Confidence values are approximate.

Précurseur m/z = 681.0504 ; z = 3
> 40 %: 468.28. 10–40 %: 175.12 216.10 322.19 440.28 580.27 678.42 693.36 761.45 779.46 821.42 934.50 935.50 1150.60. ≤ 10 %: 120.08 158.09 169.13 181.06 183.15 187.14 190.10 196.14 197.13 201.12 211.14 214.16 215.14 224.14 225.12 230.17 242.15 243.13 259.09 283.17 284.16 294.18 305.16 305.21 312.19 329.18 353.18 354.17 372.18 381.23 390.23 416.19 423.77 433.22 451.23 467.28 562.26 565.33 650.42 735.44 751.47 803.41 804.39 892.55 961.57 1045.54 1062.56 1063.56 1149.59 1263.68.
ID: (tmtpro)-YPLTISQLQIEEFR
Est. probability: 0.99
Could also be: none close
Mods: a TMTpro tag on the N-terminus | Formula: C88[13C]7H150N20[15N]2O27 | Calculated monoisotopic mass: 2040.1216 Da | Precursor error: +3.8 ppm | Intensity explained: 90% | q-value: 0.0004 | Protein match: Carbonic anhydrase-related protein (Ca8, Q5PPN4) | Protein positions: 238-251 | Protein's organism: Rattus norvegicus | Observed mass: 2040.129 Da
Annotated peaks: y1 at 175.12, y2 at 322.19, y3 at 451.23, y4 at 580.27, y5 at 693.36, y6 at 821.42, y7 at 934.50, y8 at 1062.56, y9 at 1149.59, b1 at 468.28, b2 at 565.33, b3 at 678.42, b4 at 779.46, b5 at 892.55, y1-NH3 at 158.09, y2-NH3 at 305.16, y3-H2O at 433.22, y4-H2O at 562.26, y6-H2O at 803.41, y6-NH3 at 804.39, y8-NH3 at 1045.54, b4-H2O at 761.45, b6-H2O at 961.57, a1 at 440.28, a3 at 650.42, a4 at 751.47, int PL-CO at 183.15, int LT-CO at 187.14, int LT-H2O at 197.13, int IS at 201.12, int PL at 211.14, int QL-CO at 214.16, int LT at 215.14, int SQ at 216.10, int IE-H2O at 225.12, int QL at 242.15, int IE at 243.13, int EE at 259.09, int PLT-H2O at 294.18, int PLT at 312.19, int ISQ at 329.18, int IEE-H2O at 354.17, int IEE at 372.18, immonium F at 120.08, tag ion at 305.21, y7 M+1 at 935.50, y8 M+1 at 1063.56, y9 M+1 at 1150.60

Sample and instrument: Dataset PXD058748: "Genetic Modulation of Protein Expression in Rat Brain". Sample species: Rattus norvegicus. Conditions of this sample: material: whole brain. The digesting enzyme was trypsin. Spectra were acquired by HCD fragmentation; the instrument was Orbitrap Fusion.